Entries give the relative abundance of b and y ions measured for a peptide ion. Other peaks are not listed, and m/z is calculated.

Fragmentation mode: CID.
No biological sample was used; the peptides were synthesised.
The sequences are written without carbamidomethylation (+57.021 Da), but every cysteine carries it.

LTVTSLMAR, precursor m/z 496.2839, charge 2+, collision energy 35
* 175.12 -- 6 y1
* 215.14 -- 33 b2
* 246.16 -- 9 y2
* 314.21 -- 4 b3
* 339.68 -- 1 y6^2+
* 377.20 -- 23 y3
* 389.22 -- 16 y7^2+
* 415.26 -- 17 b4
* 439.74 -- 6 y8^2+
* 490.28 -- 32 y4
* 502.29 -- 2 b5
* 577.31 -- 33 y5
* 615.37 -- 8 b6
* 678.36 -- 63 y6
* 746.41 -- 6 b7
* 777.43 -- 100 y7
* 817.45 -- 3 b8
* 878.48 -- 9 y8

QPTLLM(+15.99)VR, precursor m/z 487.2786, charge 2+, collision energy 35
* 175.12 -- 18 y1
* 274.19 -- 35 y2
* 374.72 -- 47 y6^2+
* 421.22 -- 82 y3
* 423.25 -- 82 y7^2+
* 440.25 -- 6 b4
* 534.31 -- 100 y4
* 647.39 -- 12 y5
* 748.44 -- 12 y6

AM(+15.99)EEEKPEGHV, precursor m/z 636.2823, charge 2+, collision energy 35
* 219.08 -- 14 b2
* 255.15 -- 5 y2
* 312.17 -- 20 y3
* 348.12 -- 9 b3
* 398.20 -- 1 y7^2+
* 416.18 -- 1 b7^2+
* 441.21 -- 5 y4
* 462.72 -- 2 y8^2+
* 477.16 -- 14 b4
* 480.70 -- 2 b8^2+
* 509.21 -- 2 b9^2+
* 527.25 -- 21 y9^2+
* 538.26 -- 64 y5
* 577.74 -- 100 b10^2+
* 600.76 -- 22 y10^2+
* 606.21 -- 24 b5
* 666.36 -- 40 y6
* 734.30 -- 7 b6
* 795.40 -- 30 y7
* 924.44 -- 20 y8
* 960.40 -- 18 b8
* 1017.42 -- 9 b9
* 1053.48 -- 39 y9

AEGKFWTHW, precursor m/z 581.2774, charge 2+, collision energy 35
* 201.09 -- 5 b2
* 205.10 -- 5 y1
* 258.11 -- 2 b3
* 315.15 -- 2 y4^2+
* 342.16 -- 16 y2
* 386.20 -- 5 b4
* 388.68 -- 2 y5^2+
* 443.20 -- 18 y3
* 452.73 -- 5 y6^2+
* 479.23 -- 32 b8^2+
* 481.24 -- 100 y7^2+
* 533.27 -- 11 b5
* 545.76 -- 7 y8^2+
* 629.28 -- 18 y4
* 719.35 -- 9 b6
* 776.35 -- 44 y5
* 820.40 -- 15 b7
* 904.45 -- 3 y6
* 957.46 -- 17 b8
* 961.47 -- 19 y7

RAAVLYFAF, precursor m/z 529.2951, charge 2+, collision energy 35
* 166.09 -- 10 y1
* 237.12 -- 10 y2
* 384.19 -- 11 y3
* 398.25 -- 4 b4
* 411.24 -- 29 b7^2+
* 446.76 -- 100 b8^2+
* 511.34 -- 11 b5
* 547.26 -- 6 y4
* 660.34 -- 3 y5
* 674.40 -- 20 b6
* 821.47 -- 31 b7
* 892.50 -- 41 b8